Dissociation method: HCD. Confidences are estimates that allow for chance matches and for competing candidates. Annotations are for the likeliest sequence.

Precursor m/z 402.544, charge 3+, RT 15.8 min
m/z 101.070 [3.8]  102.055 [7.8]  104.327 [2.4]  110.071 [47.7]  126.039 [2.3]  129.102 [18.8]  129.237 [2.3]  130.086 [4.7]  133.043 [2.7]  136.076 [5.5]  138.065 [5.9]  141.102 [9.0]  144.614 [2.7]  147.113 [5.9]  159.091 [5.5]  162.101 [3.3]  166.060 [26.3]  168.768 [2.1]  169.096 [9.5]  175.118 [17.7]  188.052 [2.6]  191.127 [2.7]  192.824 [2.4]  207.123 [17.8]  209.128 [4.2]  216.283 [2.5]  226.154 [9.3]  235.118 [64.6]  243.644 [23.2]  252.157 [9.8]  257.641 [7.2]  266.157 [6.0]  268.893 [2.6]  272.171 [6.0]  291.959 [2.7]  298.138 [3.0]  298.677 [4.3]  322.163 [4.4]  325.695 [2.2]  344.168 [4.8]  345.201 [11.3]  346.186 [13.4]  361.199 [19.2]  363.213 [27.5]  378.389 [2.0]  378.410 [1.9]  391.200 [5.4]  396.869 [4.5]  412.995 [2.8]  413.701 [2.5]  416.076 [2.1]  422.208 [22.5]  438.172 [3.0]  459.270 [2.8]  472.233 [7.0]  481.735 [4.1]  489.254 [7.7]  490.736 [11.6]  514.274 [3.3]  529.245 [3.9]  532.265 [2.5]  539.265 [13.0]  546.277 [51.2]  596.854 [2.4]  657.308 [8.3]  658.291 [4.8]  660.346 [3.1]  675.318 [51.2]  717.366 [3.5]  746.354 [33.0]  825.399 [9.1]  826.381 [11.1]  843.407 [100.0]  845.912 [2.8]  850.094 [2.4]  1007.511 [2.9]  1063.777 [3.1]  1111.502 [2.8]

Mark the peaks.
Q immonium 101.070, E immonium 102.055, H immonium 110.071, int PA-CO 141.102, W immonium 159.091, int PA 169.096, y1 175.118, int PH-CO 207.123, b2-NH3 209.128, b2 226.154, int PH 235.118, b5-NH3 2+ 257.641, b5 2+ 266.157, int PAE 298.138, b6-NH3 2+ 322.163, y2-NH3 344.168, b3-H2O 345.201, b3-NH3 346.186, y2 361.199, b3 363.213, p-NH3 3+ 396.869, y7 2+ 422.208, y3-NH3 472.233, y8-H2O 2+ 481.735, y3 489.254, y8 2+ 490.736, b5-NH3 514.274, y4-NH3 529.245, y9 2+ 539.265, y4 546.277, y5-H2O 657.308, y5-NH3 658.291, b6 660.346, y5 675.318, b7 717.366, y6 746.354, y7-H2O 825.399, y7-NH3 826.381, y7 843.407

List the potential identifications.
KPHPAEGQWR
How sure: confident
Could also be: none close

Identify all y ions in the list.
y1, y2, y3, y4, y5, y6, y7, y8 and y9.

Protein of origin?
Tapasin-related protein (TAPBPL, Q9BX59), residues 22 to 31.

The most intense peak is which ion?
m/z 843.407 is due to y7, that is, the last 7 residues (PAEGQWR), charge 1+.